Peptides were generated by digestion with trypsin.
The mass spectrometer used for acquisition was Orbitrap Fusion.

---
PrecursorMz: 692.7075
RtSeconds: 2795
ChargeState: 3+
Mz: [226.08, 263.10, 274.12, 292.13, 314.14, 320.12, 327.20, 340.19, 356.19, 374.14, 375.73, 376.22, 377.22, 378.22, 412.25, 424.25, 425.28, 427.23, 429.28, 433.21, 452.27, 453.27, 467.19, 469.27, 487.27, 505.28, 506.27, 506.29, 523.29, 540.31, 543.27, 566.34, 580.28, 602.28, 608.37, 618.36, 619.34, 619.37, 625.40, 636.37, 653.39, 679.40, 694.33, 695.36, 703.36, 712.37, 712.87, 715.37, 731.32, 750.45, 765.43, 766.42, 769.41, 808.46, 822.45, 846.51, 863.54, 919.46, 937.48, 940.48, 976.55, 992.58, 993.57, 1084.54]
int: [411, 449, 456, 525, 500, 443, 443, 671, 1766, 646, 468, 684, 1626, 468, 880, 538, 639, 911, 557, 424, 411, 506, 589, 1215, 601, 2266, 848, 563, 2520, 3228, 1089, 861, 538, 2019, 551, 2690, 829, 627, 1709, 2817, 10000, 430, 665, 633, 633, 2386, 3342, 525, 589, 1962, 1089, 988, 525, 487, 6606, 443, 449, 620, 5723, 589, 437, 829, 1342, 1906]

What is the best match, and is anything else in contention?
ALINQLPLEFDGFIQMVK (99%)

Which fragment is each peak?
377.22 (y3+), 505.28 (y4+), 618.36 (y5+), 765.43 (y6+), 822.45 (y7+), 937.48 (y8+), 1084.54 (y9+), 712.37 (y12++), 412.25 (b4+), 540.31 (b5+), 653.39 (b6+), 750.45 (b7+), 863.54 (b8+), 992.58 (b9+), 487.27 (y4-H2O+), 919.46 (y8-H2O+), 703.36 (y12-H2O++), 523.29 (b5-NH3+), 636.37 (b6-NH3+), 846.51 (b8-NH3+), 625.40 (a6+), 263.10 (int(FD)), 320.12 (int(FDG)), 340.19 (int(PLE)), 356.19 (int(INQ)), 433.21 (int(DGFI)), 453.27 (int(LPLE)), 467.19 (int(FDGF)), 469.27 (int(LINQ)), 602.28 (int(PLEFD)), 712.87 (y12++ 13C)